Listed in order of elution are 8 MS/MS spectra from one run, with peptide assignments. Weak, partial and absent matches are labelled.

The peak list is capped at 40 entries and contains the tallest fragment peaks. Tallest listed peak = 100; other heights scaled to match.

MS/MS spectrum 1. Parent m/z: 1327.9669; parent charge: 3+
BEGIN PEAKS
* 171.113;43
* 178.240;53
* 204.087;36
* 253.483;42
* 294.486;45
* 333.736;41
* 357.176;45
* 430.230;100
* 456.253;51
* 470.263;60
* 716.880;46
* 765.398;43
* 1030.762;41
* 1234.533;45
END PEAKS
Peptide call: IGALDLTNSSSSSS(+79.97)PTTTTHSPAASPPPHTAVLESAPADK with an M+1 precursor, probability 15%; IGALDLTNSSSSSSPTTTTHS(+79.97)PAASPPPHTAVLESAPADK with an M+1 precursor, probability 10%; IGALDLTNSSSSSSPTTTTHSPAAS(+79.97)PPPHTAVLESAPADK with an M+1 precursor, probability 5%; something else, probability 70%
Assigned peaks (top candidate):
BEGIN PEAKS
* 171.113;43 (b(2))
* 178.240;53 (unknown)
* 204.087;36 (unknown)
* 253.483;42 (unknown)
* 294.486;45 (unknown)
* 333.736;41 (unknown)
* 357.176;45 (internal GALD)
* 430.230;100 (y(4))
* 456.253;51 (y(9)-18^2+)
* 470.263;60 (b(5))
* 716.880;46 (y(14)^2+)
* 765.398;43 (y(15)^2+)
* 1030.762;41 (unknown)
* 1234.533;45 (unknown)
END PEAKS

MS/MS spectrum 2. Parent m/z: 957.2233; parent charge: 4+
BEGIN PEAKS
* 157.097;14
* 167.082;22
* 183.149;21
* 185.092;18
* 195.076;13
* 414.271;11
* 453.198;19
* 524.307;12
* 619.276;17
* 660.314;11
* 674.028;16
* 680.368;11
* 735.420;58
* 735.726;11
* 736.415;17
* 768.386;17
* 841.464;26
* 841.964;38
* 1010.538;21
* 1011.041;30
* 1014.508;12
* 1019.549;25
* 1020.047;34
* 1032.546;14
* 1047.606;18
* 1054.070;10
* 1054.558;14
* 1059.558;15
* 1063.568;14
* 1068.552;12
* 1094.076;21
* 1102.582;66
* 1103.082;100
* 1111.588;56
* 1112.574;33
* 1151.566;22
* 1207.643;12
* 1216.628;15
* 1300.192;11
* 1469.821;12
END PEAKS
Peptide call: IAKTPS(+79.97)PPEEPSPLPS(+79.97)PTASPN(+0.98)HTLAPASPAPVRPR, probability 90%
Assigned peaks:
BEGIN PEAKS
* 157.097;14 (unknown)
* 167.082;22 (unknown)
* 183.149;21 (unknown)
* 185.092;18 (unknown)
* 195.076;13 (unknown)
* 414.271;11 (b(4))
* 453.198;19 (internal PPEE)
* 524.307;12 (y(10)^2+)
* 619.276;17 (unknown)
* 660.314;11 (b(6)-18)
* 674.028;16 (unknown)
* 680.368;11 (unknown)
* 735.420;58 (y(14)^2+)
* 735.726;11 (unknown)
* 736.415;17 (unknown)
* 768.386;17 (unknown)
* 841.464;26 (y(16)^2+)
* 841.964;38 (y(16)^2+ 13C)
* 1010.538;21 (y(20)-18^2+)
* 1011.041;30 (y(20)-17^2+)
* 1014.508;12 (unknown)
* 1019.549;25 (y(20)^2+)
* 1020.047;34 (y(20)^2+ 13C)
* 1032.546;14 (b(10)-98)
* 1047.606;18 (y(10))
* 1054.070;10 (y(21)-98^2+)
* 1054.558;14 (unknown)
* 1059.558;15 (unknown)
* 1063.568;14 (unknown)
* 1068.552;12 (unknown)
* 1094.076;21 (unknown)
* 1102.582;66 (y(22)-98^2+)
* 1103.082;100 (y(22)-98^2+ 13C)
* 1111.588;56 (unknown)
* 1112.574;33 (unknown)
* 1151.566;22 (y(22)^2+)
* 1207.643;12 (y(24)-98^2+)
* 1216.628;15 (b(12)-98)
* 1300.192;11 (unknown)
* 1469.821;12 (y(14))
END PEAKS

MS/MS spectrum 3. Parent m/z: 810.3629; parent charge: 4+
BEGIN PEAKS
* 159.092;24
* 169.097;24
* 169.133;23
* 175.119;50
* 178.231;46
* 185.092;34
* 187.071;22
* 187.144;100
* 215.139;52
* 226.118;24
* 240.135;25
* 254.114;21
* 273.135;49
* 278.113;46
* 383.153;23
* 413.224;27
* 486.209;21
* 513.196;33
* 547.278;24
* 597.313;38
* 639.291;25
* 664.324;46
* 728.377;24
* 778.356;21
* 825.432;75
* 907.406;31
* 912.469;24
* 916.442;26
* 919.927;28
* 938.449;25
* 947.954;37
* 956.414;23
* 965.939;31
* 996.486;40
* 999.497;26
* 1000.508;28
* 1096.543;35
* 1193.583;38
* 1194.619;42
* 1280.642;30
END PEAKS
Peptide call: TLYNVEEEDNTPS(+79.97)THFSPPSSPSMVVHR with an M+1 precursor, probability 40%; TLYNVEEEDNTPST(+79.97)HFSPPSSPSMVVHR with an M+1 precursor, probability 20%; TLYNVEEEDNT(+79.97)PSTHFSPPSSPSMVVHR with an M+1 precursor, probability 15%; TLYNVEEEDNTPSTHFS(+79.97)PPSSPSMVVHR with an M+1 precursor, probability 10%; something else, probability 15%
Assigned peaks (top candidate):
BEGIN PEAKS
* 159.092;24 (unknown)
* 169.097;24 (unknown)
* 169.133;23 (unknown)
* 175.119;50 (y(1))
* 178.231;46 (unknown)
* 185.092;34 (unknown)
* 187.071;22 (unknown)
* 187.144;100 (a(2))
* 215.139;52 (b(2))
* 226.118;24 (unknown)
* 240.135;25 (unknown)
* 254.114;21 (unknown)
* 273.135;49 (unknown)
* 278.113;46 (unknown)
* 383.153;23 (unknown)
* 413.224;27 (y(7)^2+)
* 486.209;21 (unknown)
* 513.196;33 (unknown)
* 547.278;24 (unknown)
* 597.313;38 (y(11)^2+)
* 639.291;25 (unknown)
* 664.324;46 (unknown)
* 728.377;24 (y(6))
* 778.356;21 (unknown)
* 825.432;75 (y(7))
* 907.406;31 (unknown)
* 912.469;24 (y(8))
* 916.442;26 (y(17)-98^2+)
* 919.927;28 (unknown)
* 938.449;25 (unknown)
* 947.954;37 (unknown)
* 956.414;23 (y(17)-18^2+)
* 965.939;31 (unknown)
* 996.486;40 (unknown)
* 999.497;26 (y(9))
* 1000.508;28 (y(9) 13C)
* 1096.543;35 (y(10))
* 1193.583;38 (unknown)
* 1194.619;42 (unknown)
* 1280.642;30 (y(12))
END PEAKS

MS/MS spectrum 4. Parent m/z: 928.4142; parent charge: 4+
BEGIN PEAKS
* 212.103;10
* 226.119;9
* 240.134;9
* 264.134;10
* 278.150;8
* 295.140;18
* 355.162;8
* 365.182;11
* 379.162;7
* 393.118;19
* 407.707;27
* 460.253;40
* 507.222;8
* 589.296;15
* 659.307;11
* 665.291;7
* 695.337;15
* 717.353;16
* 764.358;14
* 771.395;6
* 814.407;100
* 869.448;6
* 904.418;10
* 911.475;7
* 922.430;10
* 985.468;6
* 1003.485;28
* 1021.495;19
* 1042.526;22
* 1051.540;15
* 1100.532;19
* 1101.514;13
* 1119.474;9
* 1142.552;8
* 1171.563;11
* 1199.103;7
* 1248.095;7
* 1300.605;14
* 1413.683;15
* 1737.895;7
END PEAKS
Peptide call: EKS(+79.97)PPDQSAVPNT(+79.97)PPST(+79.97)PVKLEEDLPQEPTSR, probability 55%; EKS(+79.97)PPDQSAVPNT(+79.97)PPS(+79.97)TPVKLEEDLPQEPTSR, probability 20%; EKSPPDQS(+79.97)AVPNT(+79.97)PPST(+79.97)PVKLEEDLPQEPTSR, probability 10%; something else, probability 15%
Assigned peaks (top candidate):
BEGIN PEAKS
* 212.103;10 (internal PN)
* 226.119;9 (internal PQ)
* 240.134;9 (b(2)-18)
* 264.134;10 (unknown)
* 278.150;8 (unknown)
* 295.140;18 (unknown)
* 355.162;8 (internal PQE)
* 365.182;11 (unknown)
* 379.162;7 (unknown)
* 393.118;19 (internal PNT(+79.97))
* 407.707;27 (y(7)^2+)
* 460.253;40 (y(4))
* 507.222;8 (unknown)
* 589.296;15 (y(5))
* 659.307;11 (unknown)
* 665.291;7 (unknown)
* 695.337;15 (unknown)
* 717.353;16 (y(6))
* 764.358;14 (b(7)-98)
* 771.395;6 (y(13)^2+)
* 814.407;100 (y(7))
* 869.448;6 (y(15)^2+)
* 904.418;10 (unknown)
* 911.475;7 (unknown)
* 922.430;10 (b(9)-98)
* 985.468;6 (unknown)
* 1003.485;28 (y(17)^2+)
* 1021.495;19 (b(10)-98)
* 1042.526;22 (y(9))
* 1051.540;15 (y(19)-98^2+)
* 1100.532;19 (y(19)^2+)
* 1101.514;13 (unknown)
* 1119.474;9 (b(10))
* 1142.552;8 (unknown)
* 1171.563;11 (y(10))
* 1199.103;7 (unknown)
* 1248.095;7 (unknown)
* 1300.605;14 (y(11))
* 1413.683;15 (y(12))
* 1737.895;7 (y(15))
END PEAKS

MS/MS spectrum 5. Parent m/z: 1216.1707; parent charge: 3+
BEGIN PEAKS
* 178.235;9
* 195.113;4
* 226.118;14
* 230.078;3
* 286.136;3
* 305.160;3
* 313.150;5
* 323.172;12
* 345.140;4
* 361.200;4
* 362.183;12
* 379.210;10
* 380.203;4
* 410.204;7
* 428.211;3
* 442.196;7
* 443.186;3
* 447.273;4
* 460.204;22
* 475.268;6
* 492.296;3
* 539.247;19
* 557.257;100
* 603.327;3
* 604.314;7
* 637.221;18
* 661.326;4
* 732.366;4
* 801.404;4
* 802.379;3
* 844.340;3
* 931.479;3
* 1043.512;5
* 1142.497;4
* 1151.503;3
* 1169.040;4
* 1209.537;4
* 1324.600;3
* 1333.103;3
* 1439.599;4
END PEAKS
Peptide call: QLHIEGAS(+79.97)LELSDDDTESKTS(+79.97)DVNDTQPPQSE with an M+1 precursor, probability 10%; QLHIEGAS(+79.97)LELSDDDTES(+79.97)KTSDVNDTQPPQSE with an M+1 precursor, probability 10%; QLHIEGAS(+79.97)LELS(+79.97)DDDTESKTSDVNDTQPPQSE with an M+1 precursor, probability 5%; QLHIEGAS(+79.97)LELSDDDTESKT(+79.97)SDVNDTQPPQSE with an M+1 precursor, probability 5%; something else, probability 70%
Assigned peaks (top candidate):
BEGIN PEAKS
* 178.235;9 (unknown)
* 195.113;4 (internal PP)
* 226.118;14 (internal QP)
* 230.078;3 (internal ND)
* 286.136;3 (unknown)
* 305.160;3 (unknown)
* 313.150;5 (internal PQS)
* 323.172;12 (internal QPP)
* 345.140;4 (y(3)-18)
* 361.200;4 (b(3)-18)
* 362.183;12 (b(3)-17)
* 379.210;10 (b(3))
* 380.203;4 (unknown)
* 410.204;7 (internal PPQS)
* 428.211;3 (unknown)
* 442.196;7 (y(4)-18)
* 443.186;3 (unknown)
* 447.273;4 (unknown)
* 460.204;22 (y(4))
* 475.268;6 (b(4)-17)
* 492.296;3 (b(4))
* 539.247;19 (y(5)-18)
* 557.257;100 (y(5))
* 603.327;3 (b(5)-18)
* 604.314;7 (b(5)-17)
* 637.221;18 (unknown)
* 661.326;4 (b(6)-17)
* 732.366;4 (b(7)-17)
* 801.404;4 (unknown)
* 802.379;3 (unknown)
* 844.340;3 (unknown)
* 931.479;3 (unknown)
* 1043.512;5 (unknown)
* 1142.497;4 (unknown)
* 1151.503;3 (unknown)
* 1169.040;4 (unknown)
* 1209.537;4 (unknown)
* 1324.600;3 (unknown)
* 1333.103;3 (unknown)
* 1439.599;4 (unknown)
END PEAKS

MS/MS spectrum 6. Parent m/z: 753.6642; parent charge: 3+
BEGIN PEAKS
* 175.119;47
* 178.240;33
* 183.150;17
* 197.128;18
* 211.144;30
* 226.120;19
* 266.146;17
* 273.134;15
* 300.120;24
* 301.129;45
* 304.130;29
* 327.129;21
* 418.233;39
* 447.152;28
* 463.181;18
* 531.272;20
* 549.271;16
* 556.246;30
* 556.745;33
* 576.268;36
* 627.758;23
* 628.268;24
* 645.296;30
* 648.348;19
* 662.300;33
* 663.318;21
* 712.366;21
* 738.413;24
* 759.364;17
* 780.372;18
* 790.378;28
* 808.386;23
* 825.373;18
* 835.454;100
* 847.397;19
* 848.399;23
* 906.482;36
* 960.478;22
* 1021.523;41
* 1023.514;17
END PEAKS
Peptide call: HYTVGSYDS(+79.97)FDAPSDYIIK with an M+1 precursor, probability 45%; HYTVGSY(+79.97)DSFDAPSDYIIK with an M+1 precursor, probability 35%; something else, probability 20%
Assigned peaks (top candidate):
BEGIN PEAKS
* 175.119;47 (unknown)
* 178.240;33 (unknown)
* 183.150;17 (unknown)
* 197.128;18 (unknown)
* 211.144;30 (unknown)
* 226.120;19 (unknown)
* 266.146;17 (unknown)
* 273.134;15 (a(2))
* 300.120;24 (internal PSD)
* 301.129;45 (b(2))
* 304.130;29 (unknown)
* 327.129;21 (unknown)
* 418.233;39 (y(7)^2+)
* 447.152;28 (unknown)
* 463.181;18 (internal PSDY)
* 531.272;20 (unknown)
* 549.271;16 (unknown)
* 556.246;30 (unknown)
* 556.745;33 (unknown)
* 576.268;36 (internal PSDYI)
* 627.758;23 (b(11)-98^2+)
* 628.268;24 (unknown)
* 645.296;30 (b(6))
* 648.348;19 (unknown)
* 662.300;33 (unknown)
* 663.318;21 (unknown)
* 712.366;21 (unknown)
* 738.413;24 (y(6))
* 759.364;17 (unknown)
* 780.372;18 (unknown)
* 790.378;28 (unknown)
* 808.386;23 (unknown)
* 825.373;18 (unknown)
* 835.454;100 (y(7))
* 847.397;19 (unknown)
* 848.399;23 (unknown)
* 906.482;36 (y(8))
* 960.478;22 (unknown)
* 1021.523;41 (y(9))
* 1023.514;17 (unknown)
END PEAKS

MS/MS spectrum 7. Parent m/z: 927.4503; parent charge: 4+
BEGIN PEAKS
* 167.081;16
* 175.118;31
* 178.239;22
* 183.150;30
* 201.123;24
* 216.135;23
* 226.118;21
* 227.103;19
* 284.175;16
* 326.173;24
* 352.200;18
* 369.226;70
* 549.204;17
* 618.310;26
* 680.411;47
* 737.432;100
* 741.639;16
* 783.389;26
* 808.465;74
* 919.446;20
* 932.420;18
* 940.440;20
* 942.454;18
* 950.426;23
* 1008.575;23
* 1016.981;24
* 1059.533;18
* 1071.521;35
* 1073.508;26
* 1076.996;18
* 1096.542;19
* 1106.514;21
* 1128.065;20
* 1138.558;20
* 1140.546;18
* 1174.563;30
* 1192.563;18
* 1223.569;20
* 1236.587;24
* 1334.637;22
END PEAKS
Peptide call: S(+79.97)AEKELSSAVSPPN(+0.98)LHSDTPTFSYASLAGPTIPPR with an M+1 precursor, probability 25%; S(+79.97)AEKELSSAVSPPNLHSDTPTFSYASLAGPTIPPR with an M+2 precursor, probability 10%; SAEKELSSAVS(+79.97)PPNLHSDTPTFSYASLAGPTIPPR with an M+2 precursor, probability 10%; SAEKELS(+79.97)SAVSPPNLHSDTPTFSYASLAGPTIPPR with an M+2 precursor, probability 5%; something else, probability 50%
Assigned peaks (top candidate):
BEGIN PEAKS
* 167.081;16 (unknown)
* 175.118;31 (y(1))
* 178.239;22 (unknown)
* 183.150;30 (unknown)
* 201.123;24 (unknown)
* 216.135;23 (unknown)
* 226.118;21 (internal AGP)
* 227.103;19 (unknown)
* 284.175;16 (unknown)
* 326.173;24 (internal PN(+0.98)L)
* 352.200;18 (y(3)-17)
* 369.226;70 (y(3))
* 549.204;17 (unknown)
* 618.310;26 (unknown)
* 680.411;47 (y(6))
* 737.432;100 (y(7))
* 741.639;16 (unknown)
* 783.389;26 (unknown)
* 808.465;74 (y(8))
* 919.446;20 (unknown)
* 932.420;18 (unknown)
* 940.440;20 (unknown)
* 942.454;18 (unknown)
* 950.426;23 (unknown)
* 1008.575;23 (y(10))
* 1016.981;24 (unknown)
* 1059.533;18 (unknown)
* 1071.521;35 (b(11)-98)
* 1073.508;26 (unknown)
* 1076.996;18 (unknown)
* 1096.542;19 (unknown)
* 1106.514;21 (b(21)-18^2+)
* 1128.065;20 (unknown)
* 1138.558;20 (unknown)
* 1140.546;18 (unknown)
* 1174.563;30 (unknown)
* 1192.563;18 (unknown)
* 1223.569;20 (unknown)
* 1236.587;24 (unknown)
* 1334.637;22 (unknown)
END PEAKS

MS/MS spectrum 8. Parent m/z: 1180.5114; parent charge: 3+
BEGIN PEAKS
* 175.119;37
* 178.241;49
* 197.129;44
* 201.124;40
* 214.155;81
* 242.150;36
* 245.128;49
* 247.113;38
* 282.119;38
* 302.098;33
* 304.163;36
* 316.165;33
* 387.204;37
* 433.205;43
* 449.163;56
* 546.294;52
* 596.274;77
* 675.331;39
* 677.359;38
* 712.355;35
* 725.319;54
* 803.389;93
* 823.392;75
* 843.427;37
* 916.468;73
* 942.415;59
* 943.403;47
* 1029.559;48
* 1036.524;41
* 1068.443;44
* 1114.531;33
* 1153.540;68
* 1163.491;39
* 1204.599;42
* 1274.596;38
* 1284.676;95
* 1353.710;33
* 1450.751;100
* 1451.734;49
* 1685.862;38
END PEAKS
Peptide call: SGHLGSGEGGN(+0.98)GGLPFAAC(+57.02)S(+79.97)PPS(+79.97)PSALIQELEER, probability 90%
Assigned peaks:
BEGIN PEAKS
* 175.119;37 (y(1))
* 178.241;49 (unknown)
* 197.129;44 (unknown)
* 201.124;40 (unknown)
* 214.155;81 (internal IQ-28)
* 242.150;36 (internal IQ)
* 245.128;49 (internal PF)
* 247.113;38 (unknown)
* 282.119;38 (b(3))
* 302.098;33 (unknown)
* 304.163;36 (y(2))
* 316.165;33 (internal PFA)
* 387.204;37 (internal PFAA)
* 433.205;43 (y(3))
* 449.163;56 (unknown)
* 546.294;52 (y(4))
* 596.274;77 (b(7))
* 675.331;39 (y(5))
* 677.359;38 (y(12)-98^2+)
* 712.355;35 (unknown)
* 725.319;54 (b(8))
* 803.389;93 (y(6))
* 823.392;75 (y(14)^2+)
* 843.427;37 (unknown)
* 916.468;73 (y(7))
* 942.415;59 (unknown)
* 943.403;47 (unknown)
* 1029.559;48 (y(8))
* 1036.524;41 (unknown)
* 1068.443;44 (b(13))
* 1114.531;33 (unknown)
* 1153.540;68 (unknown)
* 1163.491;39 (b(14)-18)
* 1204.599;42 (unknown)
* 1274.596;38 (unknown)
* 1284.676;95 (y(11))
* 1353.710;33 (y(12)-98)
* 1450.751;100 (y(13)-98)
* 1451.734;49 (unknown)
* 1685.862;38 (unknown)
END PEAKS

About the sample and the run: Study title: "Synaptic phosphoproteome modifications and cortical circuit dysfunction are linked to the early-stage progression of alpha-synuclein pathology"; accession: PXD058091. The analysed material came from Mus musculus. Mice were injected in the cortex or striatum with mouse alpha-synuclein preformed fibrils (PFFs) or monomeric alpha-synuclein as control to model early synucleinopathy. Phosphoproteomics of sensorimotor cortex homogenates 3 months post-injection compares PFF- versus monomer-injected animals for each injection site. Experimental condition: strain: C57; material: sensorimotor cortex homogenate; treatment: monomeric alpha-synuclein (control); time: 3 months post-injection; extract: phosphopeptide enrichment (PolyMAC). enzyme=trypsin. Mass spectrometer: Orbitrap Fusion Lumos. Fragmentation method: HCD.